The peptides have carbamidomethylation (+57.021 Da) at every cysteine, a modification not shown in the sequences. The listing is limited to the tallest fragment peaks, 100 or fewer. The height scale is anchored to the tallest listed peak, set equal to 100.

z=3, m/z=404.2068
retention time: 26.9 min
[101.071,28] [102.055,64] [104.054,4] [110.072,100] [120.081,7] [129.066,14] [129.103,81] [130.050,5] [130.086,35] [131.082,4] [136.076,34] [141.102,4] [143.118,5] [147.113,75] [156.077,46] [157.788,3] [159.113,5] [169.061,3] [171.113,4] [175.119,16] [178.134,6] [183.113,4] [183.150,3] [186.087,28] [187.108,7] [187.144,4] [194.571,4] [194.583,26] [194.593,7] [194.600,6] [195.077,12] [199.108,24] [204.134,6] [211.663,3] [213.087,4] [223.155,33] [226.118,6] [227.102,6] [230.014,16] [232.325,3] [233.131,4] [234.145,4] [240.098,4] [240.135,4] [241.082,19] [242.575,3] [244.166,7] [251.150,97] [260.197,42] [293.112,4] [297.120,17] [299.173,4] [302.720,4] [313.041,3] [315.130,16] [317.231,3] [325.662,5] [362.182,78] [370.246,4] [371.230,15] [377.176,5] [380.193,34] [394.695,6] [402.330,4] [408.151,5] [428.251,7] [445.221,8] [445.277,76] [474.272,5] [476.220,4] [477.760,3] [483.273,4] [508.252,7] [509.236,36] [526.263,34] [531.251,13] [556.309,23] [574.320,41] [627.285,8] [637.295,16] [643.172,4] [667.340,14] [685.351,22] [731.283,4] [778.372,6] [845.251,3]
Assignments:
147.113,y1
260.197,y2
445.277,y4
574.320,y5
251.150,b2
380.193,b3
509.236,b4
637.295,b5
129.103,y1-H2O
130.086,y1-NH3
370.246,y3-H2O
371.230,y3-NH3
428.251,y4-NH3
556.309,y5-H2O
685.351,y6-NH3
362.182,b3-H2O
223.155,a2
186.087,int GQ
297.120,int QEG-H2O
299.173,int GQL
315.130,int QEG
101.071,immonium Q
102.055,immonium E
110.072,immonium H
Candidate: HLEEQEGQLK - 0.99
Modified residues: none
Molecular formula: C51H83N15O19
Calculated monoisotopic mass: 1209.5990 Da
Precursor mass error: -0.3 ppm
Intensity explained: 66%
Backbone bonds with an ion: 7 of 9
Neutral mass: 1209.599 Da

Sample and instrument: Sampled organism(s): Homo sapiens. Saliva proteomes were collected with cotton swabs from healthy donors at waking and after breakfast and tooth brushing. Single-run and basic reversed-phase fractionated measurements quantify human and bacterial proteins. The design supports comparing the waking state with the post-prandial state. Experimental condition: material: saliva; clinical group: healthy; fraction: 4. Enzymatic digestion was performed using trypsin. Peptides were fragmented with HCD.